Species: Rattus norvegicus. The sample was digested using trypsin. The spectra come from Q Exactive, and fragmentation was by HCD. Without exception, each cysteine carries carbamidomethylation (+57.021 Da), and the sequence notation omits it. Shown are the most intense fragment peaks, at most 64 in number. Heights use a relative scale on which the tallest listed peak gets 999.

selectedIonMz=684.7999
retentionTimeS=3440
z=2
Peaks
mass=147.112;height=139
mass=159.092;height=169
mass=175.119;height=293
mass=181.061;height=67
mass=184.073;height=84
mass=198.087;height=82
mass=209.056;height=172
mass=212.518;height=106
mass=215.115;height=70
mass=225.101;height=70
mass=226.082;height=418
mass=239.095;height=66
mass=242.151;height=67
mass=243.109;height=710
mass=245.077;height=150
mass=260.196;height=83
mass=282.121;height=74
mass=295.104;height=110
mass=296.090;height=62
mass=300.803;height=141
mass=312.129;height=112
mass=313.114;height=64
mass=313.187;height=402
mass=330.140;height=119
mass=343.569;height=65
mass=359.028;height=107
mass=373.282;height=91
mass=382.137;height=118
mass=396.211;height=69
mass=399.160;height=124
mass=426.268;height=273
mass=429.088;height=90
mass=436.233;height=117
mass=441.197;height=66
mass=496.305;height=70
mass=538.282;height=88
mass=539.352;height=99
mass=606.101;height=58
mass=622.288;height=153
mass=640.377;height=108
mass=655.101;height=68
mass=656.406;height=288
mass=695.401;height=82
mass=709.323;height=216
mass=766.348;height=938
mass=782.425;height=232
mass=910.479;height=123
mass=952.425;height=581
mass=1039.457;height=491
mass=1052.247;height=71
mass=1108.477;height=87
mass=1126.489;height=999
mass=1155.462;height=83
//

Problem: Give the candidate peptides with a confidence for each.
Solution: NQSSWGSGENFR [high]

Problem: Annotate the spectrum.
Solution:
175.119,y(1) +R
436.233,y(3) +NF
622.288,y(5) +GE
709.323,y(6) +S
766.348,y(7) +G
952.425,y(8) +W
1039.457,y(9) +S
1126.489,y(10) +S
243.109,b(2) +NQ
330.140,b(3) +S
1108.477,y(10)-H2O
225.101,b(2)-H2O
226.082,b(2)-NH3
312.129,b(3)-H2O
313.114,b(3)-NH3
399.160,b(4)-H2O
215.115,a(2)
159.092,W immonium

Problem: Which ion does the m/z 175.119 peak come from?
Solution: The peak at m/z 175.119 is assigned to y(1), which represents the last residue (R), charge 1+.

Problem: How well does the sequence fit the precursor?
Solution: With a calculated m/z of 684.8000, the error comes to -0.1 ppm.

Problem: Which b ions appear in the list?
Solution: b2 and b3.

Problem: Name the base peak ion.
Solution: m/z 1126.489 is labelled y(10), which refers to the last 10 residues (SSWGSGENFR), charge 1+.